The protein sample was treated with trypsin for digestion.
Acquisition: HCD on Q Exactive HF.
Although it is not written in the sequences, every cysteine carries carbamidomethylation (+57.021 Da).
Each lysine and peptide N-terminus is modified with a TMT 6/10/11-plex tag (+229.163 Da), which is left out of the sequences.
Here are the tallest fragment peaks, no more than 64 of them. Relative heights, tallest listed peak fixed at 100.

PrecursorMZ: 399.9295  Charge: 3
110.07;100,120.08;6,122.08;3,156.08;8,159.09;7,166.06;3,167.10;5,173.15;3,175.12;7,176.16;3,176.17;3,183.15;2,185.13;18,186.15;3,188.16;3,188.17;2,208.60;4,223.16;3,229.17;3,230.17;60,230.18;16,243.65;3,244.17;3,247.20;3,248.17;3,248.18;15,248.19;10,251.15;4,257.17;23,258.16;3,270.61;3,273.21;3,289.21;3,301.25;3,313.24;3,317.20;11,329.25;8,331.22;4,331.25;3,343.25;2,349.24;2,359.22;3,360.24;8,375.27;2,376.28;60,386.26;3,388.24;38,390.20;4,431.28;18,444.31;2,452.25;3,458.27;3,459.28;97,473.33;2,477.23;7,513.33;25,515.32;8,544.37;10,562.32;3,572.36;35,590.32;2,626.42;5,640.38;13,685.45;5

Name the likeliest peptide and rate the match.
* SAALLHK, fairly confident, 95%

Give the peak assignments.
110.07 -> imm(H) | 185.13 -> internal-AL | 223.16 -> internal-LH-CO | 230.17 -> whole tag | 251.15 -> internal-LH | 257.17 -> y2++ | 289.21 -> a1 | 317.20 -> b1 | 360.24 -> a2 | 376.28 -> y1 | 388.24 -> b2 | 431.28 -> a3 | 459.28 -> b3 | 513.33 -> y2 | 544.37 -> a4 | 572.36 -> b4 | 626.42 -> y3 | 685.45 -> b5

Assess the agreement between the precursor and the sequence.
Theoretical m/z = 399.9288, thus error = +1.7 ppm.

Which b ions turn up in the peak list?
b1, b2, b3, b4 and b5.

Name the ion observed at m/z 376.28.
m/z 376.28 is due to y1, that is, the last residue (K), charge 1+.

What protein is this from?
Zinc finger ZZ-type and EF-hand domain-containing protein 1 (ZZEF1, O43149), residues 2587 to 2593.